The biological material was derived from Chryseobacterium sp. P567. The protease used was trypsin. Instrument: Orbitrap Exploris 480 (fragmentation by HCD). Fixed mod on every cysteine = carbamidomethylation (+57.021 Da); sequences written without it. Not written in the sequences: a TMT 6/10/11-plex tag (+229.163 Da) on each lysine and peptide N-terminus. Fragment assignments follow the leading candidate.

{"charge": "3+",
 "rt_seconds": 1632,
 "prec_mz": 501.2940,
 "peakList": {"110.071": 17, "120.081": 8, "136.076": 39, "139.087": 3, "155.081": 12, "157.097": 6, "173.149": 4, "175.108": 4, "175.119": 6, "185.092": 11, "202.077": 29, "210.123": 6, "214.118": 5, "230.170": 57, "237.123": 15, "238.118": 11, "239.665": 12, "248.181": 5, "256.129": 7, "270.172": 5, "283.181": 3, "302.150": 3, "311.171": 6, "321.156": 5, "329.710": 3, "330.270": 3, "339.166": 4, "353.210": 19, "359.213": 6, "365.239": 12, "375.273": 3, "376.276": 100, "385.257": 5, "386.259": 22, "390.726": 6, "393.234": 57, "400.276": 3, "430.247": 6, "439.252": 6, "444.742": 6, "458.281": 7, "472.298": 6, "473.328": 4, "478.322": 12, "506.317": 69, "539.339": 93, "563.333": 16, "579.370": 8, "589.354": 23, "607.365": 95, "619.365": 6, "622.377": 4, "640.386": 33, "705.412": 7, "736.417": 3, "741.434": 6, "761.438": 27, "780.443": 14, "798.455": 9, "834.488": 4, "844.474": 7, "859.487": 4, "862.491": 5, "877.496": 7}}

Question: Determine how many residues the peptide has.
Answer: 9 residues.

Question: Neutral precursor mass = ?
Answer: Subtract 1.00728 from the m/z and multiply the result by 3: 1500.860 Da.

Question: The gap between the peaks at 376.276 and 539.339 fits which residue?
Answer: Peak-to-peak difference 163.063; matches tyrosine (Y), residue mass 163.063.

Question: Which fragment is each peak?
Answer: y(1) +K at 376.276; y(2) +Y at 539.339; y(2)²⁺ at 270.172; y(3) +T at 640.386; y(4) +T at 741.434; y(5) +G at 798.455; b(1) +Y at 393.234; b(2) +I at 506.317; b(3) +T at 607.365; b(5) +PG at 761.438; b(6) +T at 862.491; y(3)-H2O at 622.377; y(5)-H2O at 780.443; y(5)-H2O²⁺ at 390.726; y(6)-H2O at 877.496; y(6)-H2O²⁺ at 439.252; b(3)-H2O at 589.354; b(6)-H2O at 844.474; a(1) at 365.239; a(2) at 478.322; a(3) at 579.370; a(6) at 834.488; internal-PG at 155.081; internal-TPG-H2O at 238.118; internal-TPG at 256.129; imm Y at 136.076; whole tag at 230.170

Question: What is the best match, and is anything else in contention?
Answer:
1. YITPGTTYK	0.99

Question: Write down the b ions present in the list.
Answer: b1, b2, b3, b5 and b6.